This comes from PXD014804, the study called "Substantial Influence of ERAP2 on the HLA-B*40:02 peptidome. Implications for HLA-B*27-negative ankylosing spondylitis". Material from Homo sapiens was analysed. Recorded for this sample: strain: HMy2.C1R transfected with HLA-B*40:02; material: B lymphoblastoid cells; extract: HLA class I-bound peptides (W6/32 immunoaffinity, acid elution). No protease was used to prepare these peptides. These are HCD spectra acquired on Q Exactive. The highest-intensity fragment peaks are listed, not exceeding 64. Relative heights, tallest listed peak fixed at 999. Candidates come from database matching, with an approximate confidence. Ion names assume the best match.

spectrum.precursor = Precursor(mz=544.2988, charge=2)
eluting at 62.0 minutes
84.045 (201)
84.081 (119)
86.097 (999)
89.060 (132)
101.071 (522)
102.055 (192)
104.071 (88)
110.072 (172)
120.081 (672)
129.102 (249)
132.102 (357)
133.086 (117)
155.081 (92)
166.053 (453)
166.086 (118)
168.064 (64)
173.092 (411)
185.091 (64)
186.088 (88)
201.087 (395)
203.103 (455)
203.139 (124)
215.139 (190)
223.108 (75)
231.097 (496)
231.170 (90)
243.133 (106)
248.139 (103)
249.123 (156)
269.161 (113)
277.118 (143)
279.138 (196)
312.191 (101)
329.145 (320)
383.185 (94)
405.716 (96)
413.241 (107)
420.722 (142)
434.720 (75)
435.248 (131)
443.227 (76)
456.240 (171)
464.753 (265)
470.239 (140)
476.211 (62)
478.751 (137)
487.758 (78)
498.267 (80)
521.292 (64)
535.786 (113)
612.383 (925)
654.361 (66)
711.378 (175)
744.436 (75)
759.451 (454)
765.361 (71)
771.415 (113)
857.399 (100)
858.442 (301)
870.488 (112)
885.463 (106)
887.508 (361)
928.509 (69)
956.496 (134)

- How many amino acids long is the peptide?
  9 residues.

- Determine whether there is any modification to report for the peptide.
  Nope.

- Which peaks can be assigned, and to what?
  132.102 y1, 231.170 y2, 612.383 y5, 759.451 y6, 887.508 y7, 201.087 b2, 329.145 b3, 476.211 b4, 956.496 b8, 478.751 b8^2, 870.488 y7-NH3, 470.239 b8-NH3^2, 173.092 a2, 535.786 precursor-NH3^2, 84.045 imm. E-H2O, 86.097 imm. L/I, 101.071 imm. Q, 102.055 imm. E, 120.081 imm. F

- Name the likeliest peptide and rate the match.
    AEQFPRQVL - 0.99